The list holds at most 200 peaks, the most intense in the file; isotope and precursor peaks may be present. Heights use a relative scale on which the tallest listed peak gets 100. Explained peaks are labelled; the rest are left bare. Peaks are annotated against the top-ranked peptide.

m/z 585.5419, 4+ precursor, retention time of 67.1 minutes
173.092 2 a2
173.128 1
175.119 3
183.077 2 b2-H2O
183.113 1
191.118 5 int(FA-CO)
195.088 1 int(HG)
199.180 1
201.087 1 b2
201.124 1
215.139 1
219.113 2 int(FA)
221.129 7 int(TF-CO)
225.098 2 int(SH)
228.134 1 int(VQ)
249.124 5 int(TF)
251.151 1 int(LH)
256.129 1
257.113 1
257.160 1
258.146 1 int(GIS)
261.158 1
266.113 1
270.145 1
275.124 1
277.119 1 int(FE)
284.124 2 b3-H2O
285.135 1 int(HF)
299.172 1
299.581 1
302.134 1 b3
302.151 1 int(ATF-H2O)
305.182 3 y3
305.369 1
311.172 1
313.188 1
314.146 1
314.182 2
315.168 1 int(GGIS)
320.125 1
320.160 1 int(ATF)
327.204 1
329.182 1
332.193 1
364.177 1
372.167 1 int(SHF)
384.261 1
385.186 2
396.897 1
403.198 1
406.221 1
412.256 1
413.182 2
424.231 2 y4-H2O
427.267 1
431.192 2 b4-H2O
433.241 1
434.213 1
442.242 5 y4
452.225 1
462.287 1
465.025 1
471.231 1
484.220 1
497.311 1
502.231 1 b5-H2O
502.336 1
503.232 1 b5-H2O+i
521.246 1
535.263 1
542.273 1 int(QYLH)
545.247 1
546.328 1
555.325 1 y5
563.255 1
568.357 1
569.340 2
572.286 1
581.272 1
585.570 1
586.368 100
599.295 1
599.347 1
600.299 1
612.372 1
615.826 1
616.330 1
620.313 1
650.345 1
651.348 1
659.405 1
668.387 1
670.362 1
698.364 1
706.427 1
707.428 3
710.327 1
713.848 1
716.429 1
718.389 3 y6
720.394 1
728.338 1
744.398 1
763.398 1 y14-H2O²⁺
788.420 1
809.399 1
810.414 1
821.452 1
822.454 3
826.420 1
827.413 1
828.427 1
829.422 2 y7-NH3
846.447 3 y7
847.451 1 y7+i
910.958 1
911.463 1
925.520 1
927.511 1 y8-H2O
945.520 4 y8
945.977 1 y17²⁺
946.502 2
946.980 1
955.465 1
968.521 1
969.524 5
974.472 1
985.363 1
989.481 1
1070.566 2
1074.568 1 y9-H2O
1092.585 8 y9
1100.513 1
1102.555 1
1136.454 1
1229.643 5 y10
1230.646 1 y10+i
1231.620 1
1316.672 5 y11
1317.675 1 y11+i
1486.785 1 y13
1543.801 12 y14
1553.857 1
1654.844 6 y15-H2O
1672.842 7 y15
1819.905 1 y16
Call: EATFAFEGGISHFVQYLHGTK
P(correct): 0.99
Molecular formula: C109H155N27O31
Theoretical neutral mass: 2338.1382 Da
Mass error: +0.1 ppm
Intensity explained: 40%
Observed mass: 2338.138 Da
Looks chimeric with: VTFDGFLITR, charge 2, m/z 584.82; its peaks: 175.119 y1 | 201.124 b2 | 502.336 y4 | 706.427 y6 | 821.452 y7 | 968.521 y8

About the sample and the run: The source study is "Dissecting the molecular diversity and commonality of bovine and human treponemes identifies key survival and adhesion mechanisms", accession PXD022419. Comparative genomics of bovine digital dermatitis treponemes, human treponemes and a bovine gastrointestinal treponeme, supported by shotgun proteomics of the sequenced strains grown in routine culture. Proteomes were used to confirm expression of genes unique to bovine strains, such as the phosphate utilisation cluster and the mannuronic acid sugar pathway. Sample conditions: organism: Treponema phagedenis; material: cell pellet. The digest was prepared with trypsin. Run on Q Exactive.